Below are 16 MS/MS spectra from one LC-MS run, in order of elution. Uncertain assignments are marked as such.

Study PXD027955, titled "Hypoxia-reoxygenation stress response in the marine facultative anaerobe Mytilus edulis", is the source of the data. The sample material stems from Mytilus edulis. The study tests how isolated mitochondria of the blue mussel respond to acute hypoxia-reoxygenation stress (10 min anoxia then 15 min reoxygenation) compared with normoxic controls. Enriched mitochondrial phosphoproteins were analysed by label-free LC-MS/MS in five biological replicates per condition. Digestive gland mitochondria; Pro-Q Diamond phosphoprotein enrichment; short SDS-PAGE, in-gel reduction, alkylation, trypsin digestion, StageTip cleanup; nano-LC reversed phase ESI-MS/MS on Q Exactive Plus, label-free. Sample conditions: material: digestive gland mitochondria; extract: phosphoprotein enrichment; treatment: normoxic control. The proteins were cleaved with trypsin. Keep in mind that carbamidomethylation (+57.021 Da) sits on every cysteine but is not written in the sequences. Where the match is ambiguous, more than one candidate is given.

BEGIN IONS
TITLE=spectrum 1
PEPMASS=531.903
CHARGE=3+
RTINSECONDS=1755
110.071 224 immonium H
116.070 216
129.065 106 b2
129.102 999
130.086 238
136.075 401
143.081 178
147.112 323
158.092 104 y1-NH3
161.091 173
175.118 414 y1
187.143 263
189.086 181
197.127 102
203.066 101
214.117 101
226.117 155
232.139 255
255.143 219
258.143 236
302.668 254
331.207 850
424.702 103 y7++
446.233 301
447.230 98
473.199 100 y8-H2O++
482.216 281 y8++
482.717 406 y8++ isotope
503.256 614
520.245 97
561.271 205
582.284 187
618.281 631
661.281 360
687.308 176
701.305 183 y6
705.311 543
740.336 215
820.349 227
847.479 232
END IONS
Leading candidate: GASIWDDFAHM(+15.99)GNR selected as M+1
Probability correct: 0.60
Runners-up: another sequence or form (confidence 0.40)

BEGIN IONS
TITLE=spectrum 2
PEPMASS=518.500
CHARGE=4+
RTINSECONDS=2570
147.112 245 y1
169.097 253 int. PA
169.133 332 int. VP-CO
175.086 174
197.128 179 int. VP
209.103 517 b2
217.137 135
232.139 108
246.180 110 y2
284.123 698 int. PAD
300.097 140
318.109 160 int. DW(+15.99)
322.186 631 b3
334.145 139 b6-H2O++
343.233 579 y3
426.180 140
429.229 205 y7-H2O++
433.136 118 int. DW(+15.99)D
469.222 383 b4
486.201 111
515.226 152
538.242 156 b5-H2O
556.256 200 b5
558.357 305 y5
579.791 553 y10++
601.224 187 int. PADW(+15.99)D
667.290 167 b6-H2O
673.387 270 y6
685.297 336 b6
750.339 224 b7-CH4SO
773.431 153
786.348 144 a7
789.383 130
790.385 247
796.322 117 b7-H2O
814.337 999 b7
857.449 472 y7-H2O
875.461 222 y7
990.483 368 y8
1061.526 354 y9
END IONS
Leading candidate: AHLM(+15.99)SEEVPADW(+15.99)DSKPVK
Probability correct: 0.90
Bond coverage: 15 of 17

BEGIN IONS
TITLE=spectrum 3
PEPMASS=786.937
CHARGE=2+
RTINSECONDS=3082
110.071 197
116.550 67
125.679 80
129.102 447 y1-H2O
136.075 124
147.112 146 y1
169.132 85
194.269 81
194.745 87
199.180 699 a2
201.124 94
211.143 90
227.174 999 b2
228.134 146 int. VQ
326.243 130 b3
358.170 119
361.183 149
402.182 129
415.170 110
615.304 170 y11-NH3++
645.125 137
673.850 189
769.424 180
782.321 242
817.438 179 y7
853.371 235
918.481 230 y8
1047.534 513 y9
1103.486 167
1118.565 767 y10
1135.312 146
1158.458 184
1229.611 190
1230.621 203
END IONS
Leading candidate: LLVQAETGNLKEEK selected as M+1
Probability correct: 0.99
Bond coverage: 7 of 13

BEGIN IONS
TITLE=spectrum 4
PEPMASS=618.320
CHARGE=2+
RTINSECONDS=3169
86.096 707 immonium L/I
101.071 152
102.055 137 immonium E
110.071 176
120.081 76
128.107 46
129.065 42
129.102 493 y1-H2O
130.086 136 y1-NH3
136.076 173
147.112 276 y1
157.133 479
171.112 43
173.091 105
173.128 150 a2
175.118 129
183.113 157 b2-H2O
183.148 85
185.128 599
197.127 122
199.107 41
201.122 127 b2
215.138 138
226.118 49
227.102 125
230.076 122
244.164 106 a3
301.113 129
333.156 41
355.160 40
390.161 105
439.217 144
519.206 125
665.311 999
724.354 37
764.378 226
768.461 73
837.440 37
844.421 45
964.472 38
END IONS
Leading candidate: VTAENM(+15.99)IEAIK selected as M+1
Probability correct: 0.35
Runners-up: another sequence or form (confidence 0.65)

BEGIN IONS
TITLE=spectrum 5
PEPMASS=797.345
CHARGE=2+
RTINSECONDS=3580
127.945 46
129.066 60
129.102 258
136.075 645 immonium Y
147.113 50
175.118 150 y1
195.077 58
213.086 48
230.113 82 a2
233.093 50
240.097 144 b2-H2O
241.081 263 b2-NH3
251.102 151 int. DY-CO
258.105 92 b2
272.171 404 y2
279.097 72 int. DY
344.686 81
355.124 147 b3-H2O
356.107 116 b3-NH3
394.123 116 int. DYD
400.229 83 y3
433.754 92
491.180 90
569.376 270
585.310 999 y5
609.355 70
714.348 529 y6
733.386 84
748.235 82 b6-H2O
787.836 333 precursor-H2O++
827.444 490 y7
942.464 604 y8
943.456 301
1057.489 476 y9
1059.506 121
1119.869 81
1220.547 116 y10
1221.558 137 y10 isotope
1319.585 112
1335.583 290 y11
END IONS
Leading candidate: QEDYDDLEGQQPR selected as M+1
Probability correct: 0.99
Bond coverage: 10 of 12

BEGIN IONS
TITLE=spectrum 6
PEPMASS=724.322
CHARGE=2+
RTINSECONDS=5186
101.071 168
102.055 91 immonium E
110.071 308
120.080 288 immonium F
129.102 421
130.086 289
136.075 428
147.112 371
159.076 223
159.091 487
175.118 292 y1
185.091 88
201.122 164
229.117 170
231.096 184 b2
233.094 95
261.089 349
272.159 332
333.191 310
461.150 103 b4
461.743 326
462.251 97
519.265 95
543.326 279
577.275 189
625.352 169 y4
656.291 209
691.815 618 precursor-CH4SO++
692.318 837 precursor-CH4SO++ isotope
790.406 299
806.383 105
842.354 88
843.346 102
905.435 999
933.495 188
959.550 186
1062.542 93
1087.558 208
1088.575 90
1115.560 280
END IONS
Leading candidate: TEDDVM(+15.99)DFFRR selected as M+1
Probability correct: 0.55
Runners-up: another sequence or form (confidence 0.45)

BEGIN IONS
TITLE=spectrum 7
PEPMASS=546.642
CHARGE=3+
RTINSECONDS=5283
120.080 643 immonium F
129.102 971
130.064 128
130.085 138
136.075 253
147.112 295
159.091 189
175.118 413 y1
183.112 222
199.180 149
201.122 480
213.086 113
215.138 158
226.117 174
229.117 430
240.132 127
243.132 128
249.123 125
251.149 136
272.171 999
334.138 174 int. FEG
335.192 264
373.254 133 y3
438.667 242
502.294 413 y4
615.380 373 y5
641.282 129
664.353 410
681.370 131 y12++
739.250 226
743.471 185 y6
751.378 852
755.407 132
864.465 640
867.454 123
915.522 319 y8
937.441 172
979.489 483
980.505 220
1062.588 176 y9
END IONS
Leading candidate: KFEGLFGDKLEVVR selected as M+1
Probability correct: 0.99
Bond coverage: 8 of 13

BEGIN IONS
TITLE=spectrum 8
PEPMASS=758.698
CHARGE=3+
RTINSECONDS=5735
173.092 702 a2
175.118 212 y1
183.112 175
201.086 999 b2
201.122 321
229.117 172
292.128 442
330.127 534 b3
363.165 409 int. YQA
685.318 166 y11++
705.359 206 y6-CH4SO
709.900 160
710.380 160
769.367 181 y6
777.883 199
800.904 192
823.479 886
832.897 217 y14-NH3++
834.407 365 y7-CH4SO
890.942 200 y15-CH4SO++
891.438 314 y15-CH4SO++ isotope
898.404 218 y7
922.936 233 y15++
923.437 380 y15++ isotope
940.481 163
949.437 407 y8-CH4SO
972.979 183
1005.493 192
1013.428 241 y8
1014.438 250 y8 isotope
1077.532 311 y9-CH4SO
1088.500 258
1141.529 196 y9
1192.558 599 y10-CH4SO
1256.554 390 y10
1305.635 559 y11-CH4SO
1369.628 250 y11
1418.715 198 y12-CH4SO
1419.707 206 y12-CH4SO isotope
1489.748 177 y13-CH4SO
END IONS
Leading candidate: AEEVYQAIIDKDESNM(+15.99)FVR selected as M+1
Probability correct: 0.95
Bond coverage: 10 of 18

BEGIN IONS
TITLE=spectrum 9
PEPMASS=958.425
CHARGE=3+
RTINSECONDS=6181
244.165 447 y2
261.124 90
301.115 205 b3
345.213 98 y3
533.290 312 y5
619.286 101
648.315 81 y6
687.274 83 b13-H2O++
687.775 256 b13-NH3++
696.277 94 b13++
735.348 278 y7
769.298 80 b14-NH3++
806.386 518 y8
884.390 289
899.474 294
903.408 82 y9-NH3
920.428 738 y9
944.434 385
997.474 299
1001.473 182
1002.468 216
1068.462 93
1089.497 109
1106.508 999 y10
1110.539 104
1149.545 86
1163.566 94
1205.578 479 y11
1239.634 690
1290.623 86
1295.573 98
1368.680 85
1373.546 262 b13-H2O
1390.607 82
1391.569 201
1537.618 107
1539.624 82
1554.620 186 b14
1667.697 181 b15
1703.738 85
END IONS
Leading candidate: NGEEFM(+15.99)SAHIDGSYIVWNASDSTTPK selected as M+1
Probability correct: 0.90
Bond coverage: 12 of 25

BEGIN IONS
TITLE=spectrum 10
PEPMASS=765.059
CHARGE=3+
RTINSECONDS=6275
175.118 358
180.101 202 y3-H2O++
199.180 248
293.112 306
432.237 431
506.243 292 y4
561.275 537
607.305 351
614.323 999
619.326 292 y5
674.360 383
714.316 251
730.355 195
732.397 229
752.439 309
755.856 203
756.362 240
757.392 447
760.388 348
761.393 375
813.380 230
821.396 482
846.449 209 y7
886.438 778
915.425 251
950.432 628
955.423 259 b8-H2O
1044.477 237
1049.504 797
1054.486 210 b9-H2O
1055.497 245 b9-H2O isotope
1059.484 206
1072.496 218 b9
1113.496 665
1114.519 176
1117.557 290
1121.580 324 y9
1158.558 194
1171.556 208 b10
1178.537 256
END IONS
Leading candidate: ESTQLYHNVVFQNLIETEK selected as M+1
Probability correct: 0.90
Bond coverage: 5 of 18

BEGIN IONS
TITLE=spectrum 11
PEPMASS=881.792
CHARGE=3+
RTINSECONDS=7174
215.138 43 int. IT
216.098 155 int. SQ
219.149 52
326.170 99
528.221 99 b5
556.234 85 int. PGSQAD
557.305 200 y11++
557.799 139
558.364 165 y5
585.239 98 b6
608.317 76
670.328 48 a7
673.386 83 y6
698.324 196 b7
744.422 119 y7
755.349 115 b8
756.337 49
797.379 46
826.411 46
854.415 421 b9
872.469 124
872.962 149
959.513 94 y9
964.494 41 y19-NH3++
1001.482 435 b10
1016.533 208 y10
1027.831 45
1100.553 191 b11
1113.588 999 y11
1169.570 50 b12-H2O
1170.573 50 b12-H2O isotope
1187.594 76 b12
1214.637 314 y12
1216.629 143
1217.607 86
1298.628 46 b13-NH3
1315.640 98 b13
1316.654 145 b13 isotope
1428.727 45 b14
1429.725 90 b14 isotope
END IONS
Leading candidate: GGFEHGIGVFVSQITPGSQADLQGLK selected as M+1
Probability correct: 0.99
Bond coverage: 16 of 25

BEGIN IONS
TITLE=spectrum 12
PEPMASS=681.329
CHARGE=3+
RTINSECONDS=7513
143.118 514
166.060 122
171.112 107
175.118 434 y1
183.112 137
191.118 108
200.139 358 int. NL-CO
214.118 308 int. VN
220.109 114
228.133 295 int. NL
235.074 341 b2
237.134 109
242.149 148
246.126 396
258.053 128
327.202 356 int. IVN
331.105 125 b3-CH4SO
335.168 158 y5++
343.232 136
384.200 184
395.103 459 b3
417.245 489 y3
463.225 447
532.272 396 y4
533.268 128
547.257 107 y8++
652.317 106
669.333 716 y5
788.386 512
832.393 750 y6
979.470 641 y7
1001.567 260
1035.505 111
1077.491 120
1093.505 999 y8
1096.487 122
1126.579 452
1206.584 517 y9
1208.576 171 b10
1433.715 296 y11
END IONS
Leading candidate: M(+15.99)SCIVNLLNFYHDIER selected as M+2
Probability correct: 0.99
Bond coverage: 11 of 15

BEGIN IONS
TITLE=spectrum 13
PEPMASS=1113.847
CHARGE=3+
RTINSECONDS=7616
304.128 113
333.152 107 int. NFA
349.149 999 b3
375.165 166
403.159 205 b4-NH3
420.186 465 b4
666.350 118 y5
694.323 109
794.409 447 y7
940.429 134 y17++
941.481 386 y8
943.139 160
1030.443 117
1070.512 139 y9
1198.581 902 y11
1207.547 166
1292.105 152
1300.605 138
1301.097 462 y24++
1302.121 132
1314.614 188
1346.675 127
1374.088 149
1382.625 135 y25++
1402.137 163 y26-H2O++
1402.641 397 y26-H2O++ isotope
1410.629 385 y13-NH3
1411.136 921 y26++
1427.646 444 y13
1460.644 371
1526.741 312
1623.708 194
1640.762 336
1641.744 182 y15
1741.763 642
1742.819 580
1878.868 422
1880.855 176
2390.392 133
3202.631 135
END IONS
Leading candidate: SNFAVGYSTGDFTLHTN(+0.98)VNDGAEFGASIYQR
Probability correct: 0.90
Bond coverage: 13 of 30

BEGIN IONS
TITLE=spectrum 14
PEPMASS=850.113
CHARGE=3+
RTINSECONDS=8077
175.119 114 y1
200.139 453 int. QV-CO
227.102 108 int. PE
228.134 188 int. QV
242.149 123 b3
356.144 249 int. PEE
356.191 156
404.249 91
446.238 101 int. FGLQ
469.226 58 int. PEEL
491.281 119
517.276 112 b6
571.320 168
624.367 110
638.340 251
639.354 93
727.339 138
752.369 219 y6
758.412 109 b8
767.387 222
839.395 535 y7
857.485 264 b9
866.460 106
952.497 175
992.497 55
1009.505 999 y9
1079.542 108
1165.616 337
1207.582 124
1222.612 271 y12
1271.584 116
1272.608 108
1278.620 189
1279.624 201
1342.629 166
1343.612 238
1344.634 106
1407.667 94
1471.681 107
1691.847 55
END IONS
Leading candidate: ALGAFGLQVPEELGGVGLSNTQYAR selected as M+1
Probability correct: 0.90
Bond coverage: 9 of 24

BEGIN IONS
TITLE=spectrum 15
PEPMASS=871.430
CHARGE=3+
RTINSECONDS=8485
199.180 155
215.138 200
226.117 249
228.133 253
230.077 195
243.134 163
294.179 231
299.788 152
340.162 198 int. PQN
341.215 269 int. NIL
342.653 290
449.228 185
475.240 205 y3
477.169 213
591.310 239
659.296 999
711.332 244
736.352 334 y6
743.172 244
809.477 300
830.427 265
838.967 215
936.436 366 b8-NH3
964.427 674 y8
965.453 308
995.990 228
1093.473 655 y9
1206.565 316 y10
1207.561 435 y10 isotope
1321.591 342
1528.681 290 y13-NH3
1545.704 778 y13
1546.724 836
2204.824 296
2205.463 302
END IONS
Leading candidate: QSFYLSNILPQNLENNGGFWNR selected as M+1
Probability correct: 0.85
Runners-up: another sequence or form (confidence 0.15)
Bond coverage: 6 of 21

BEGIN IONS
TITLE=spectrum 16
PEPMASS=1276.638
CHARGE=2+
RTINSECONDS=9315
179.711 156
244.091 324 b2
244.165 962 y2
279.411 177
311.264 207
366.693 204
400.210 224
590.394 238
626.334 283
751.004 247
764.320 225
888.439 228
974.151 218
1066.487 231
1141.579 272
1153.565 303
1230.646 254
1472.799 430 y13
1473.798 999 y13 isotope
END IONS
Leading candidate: DQFEGLFNQPVESALQYLIDPK selected as M+1
Probability correct: 0.55
Runners-up: another sequence or form (confidence 0.45)